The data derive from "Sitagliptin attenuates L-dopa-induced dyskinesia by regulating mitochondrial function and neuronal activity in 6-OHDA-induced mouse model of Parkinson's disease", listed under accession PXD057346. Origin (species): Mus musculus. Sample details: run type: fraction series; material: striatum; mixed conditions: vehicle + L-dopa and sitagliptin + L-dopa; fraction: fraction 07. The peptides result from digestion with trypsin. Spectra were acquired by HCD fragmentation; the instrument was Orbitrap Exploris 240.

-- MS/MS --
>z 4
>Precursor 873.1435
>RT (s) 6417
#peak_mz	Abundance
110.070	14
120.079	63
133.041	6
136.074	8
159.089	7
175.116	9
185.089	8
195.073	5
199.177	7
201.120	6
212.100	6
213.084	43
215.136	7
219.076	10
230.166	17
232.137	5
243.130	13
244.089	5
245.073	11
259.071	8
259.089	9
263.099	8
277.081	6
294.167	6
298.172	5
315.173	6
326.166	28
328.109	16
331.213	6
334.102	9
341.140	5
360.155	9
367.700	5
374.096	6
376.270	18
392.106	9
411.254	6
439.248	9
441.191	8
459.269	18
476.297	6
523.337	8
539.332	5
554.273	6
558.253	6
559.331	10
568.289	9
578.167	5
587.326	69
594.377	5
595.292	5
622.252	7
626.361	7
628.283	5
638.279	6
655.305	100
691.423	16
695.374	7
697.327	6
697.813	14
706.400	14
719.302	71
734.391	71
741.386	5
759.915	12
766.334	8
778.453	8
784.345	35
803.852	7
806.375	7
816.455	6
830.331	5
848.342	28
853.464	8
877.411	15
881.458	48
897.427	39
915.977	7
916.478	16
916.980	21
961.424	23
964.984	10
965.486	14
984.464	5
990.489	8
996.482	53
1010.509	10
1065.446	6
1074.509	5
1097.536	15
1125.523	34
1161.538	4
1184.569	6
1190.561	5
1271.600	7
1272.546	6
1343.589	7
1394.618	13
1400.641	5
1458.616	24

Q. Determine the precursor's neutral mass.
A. Neutral mass = 4 × (m/z − 1.00728) = 3488.545 Da.

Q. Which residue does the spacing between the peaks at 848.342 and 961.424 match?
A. The gap equals 113.082 and corresponds to leucine or isoleucine (L/I), which has a residue mass of 113.084.

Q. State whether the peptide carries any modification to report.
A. Reportable modification: yes; a TMT 6/10/11-plex tag on the N-terminus, oxidation on M8 and oxidation on M26.

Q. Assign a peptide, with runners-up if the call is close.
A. (tmt)-TQQFFDEM(ox)ADPDLLEESSSLLEPNEM(ox)GR
Probability correct: 99%

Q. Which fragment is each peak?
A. immonium F 120.079; y1 175.116; whole tag 230.166; y2 232.137; y3-CH4SO 315.173; internal PDL 326.166; internal DPD 328.109; b1 331.213; internal M(ox)AD 334.102; internal EPN 341.140; y6 2+ 360.155; internal DEM(ox)-H2O 374.096; internal DEM(ox) 392.106; internal PDLL 439.248; internal DPDL 441.191; b2 459.269; y5-CH4SO 558.253; a3 559.331; internal PDLLE 568.289; b3 587.326; y5 622.252; y6-CH4SO 655.305; internal PDLLEE 697.327; a4 706.400; y6 719.302; b4 734.391; y7-CH4SO 784.345; y7-H2O 830.331; y7 848.342; a5 853.464; b5 881.458; y8-CH4SO 897.427; y8 961.424; b6 996.482; y9-CH4SO 1010.509; y9 1074.509; y10-CH4SO 1097.536; b7 1125.523; y10 1161.538; y11-CH4SO 1184.569; y12-CH4SO 1271.600; b8 1272.546; b9 1343.589; b10-CH4SO 1394.618; y13-CH4SO 1400.641; b10 1458.616
Further peaks fit a co-eluting peptide: (tmt)-QAFDDAIAELDTLNEDSYK(tmt) (3+, m/z 872.76): y1 376.270; y2 539.332; y3 626.361; y4 741.386; b5 806.375; b6 877.411; y6 984.464; b7 990.489